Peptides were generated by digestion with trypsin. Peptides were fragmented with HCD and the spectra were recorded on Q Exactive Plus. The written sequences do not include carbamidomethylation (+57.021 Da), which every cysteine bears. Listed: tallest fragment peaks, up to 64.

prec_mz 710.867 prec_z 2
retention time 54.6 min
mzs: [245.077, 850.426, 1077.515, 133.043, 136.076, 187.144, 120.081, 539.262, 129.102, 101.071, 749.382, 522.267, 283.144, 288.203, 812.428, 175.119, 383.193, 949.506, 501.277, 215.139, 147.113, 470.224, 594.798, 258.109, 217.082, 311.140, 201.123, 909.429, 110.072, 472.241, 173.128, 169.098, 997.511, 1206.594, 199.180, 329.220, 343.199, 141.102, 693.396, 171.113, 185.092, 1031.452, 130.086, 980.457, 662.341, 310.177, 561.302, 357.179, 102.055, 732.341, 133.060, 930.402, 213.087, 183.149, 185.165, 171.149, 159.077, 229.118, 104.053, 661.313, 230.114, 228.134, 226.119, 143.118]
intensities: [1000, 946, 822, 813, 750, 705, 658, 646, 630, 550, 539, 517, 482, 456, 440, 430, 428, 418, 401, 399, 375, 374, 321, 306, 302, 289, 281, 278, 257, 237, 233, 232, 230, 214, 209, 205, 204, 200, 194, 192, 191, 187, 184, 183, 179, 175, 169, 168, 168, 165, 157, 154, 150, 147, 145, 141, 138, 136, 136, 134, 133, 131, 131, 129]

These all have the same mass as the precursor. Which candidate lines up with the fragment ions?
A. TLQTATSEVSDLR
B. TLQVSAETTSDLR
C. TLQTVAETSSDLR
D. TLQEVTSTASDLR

Selected: D, TLQEVTSTASDLR. The b and y ion matches total 5 for A, 5 for B, 5 for C and 11 for D.

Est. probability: 0.99
Peak identities: 175.119 is y1+; 288.203 is y2+; 561.302 is y5+; 662.341 is y6+; 749.382 is y7+; 850.426 is y8+; 949.506 is y9+; 1206.594 is y11+; 215.139 is b2+; 343.199 is b3+; 472.241 is b4+; 732.341 is y7-NH3+; 594.798 is y11-H2O++; 187.144 is a2+; 357.179 is int. QEV; 101.071 is imm(Q); 102.055 is imm(E)